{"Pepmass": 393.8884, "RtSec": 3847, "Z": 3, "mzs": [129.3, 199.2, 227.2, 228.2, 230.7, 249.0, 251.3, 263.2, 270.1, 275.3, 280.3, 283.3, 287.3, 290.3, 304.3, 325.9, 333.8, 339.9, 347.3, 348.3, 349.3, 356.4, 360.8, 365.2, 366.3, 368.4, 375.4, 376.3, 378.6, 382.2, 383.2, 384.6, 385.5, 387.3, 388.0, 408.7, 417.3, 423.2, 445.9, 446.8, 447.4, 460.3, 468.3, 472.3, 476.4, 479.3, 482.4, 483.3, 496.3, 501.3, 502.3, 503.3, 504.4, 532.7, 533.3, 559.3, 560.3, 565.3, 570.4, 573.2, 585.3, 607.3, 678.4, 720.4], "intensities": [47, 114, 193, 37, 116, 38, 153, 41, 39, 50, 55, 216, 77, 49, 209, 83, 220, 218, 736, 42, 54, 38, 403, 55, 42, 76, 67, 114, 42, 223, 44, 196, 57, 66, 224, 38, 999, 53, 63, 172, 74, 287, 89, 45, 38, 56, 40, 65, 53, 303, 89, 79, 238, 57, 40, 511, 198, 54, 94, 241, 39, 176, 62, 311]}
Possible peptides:
* HIEVQILGDR: 99%
Calculated monoisotopic mass: 1178.6408 Da | Bonds covered: 6 of 9 | Observed mass: 1178.643 Da
Fragment ions:
290.3 y2
347.3 y3
460.3 y4
230.7 y4++
573.2 y5
287.3 y5++
251.3 b2
479.3 b4
607.3 b5
304.3 b5++
720.4 b6
360.8 b6++
417.3 b7++
445.9 b8++
388.0 precursor-H2O+++

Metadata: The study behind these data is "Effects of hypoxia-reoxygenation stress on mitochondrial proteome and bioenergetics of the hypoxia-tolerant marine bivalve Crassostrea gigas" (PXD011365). The sample was prepared from Magallana gigas. Recorded for this sample: material: gill mitochondria; extract: phosphoprotein-enriched mitochondrial proteins. Proteins were digested with trypsin. Acquired with CID fragmentation. Fragment tolerance: 0.5 m/z.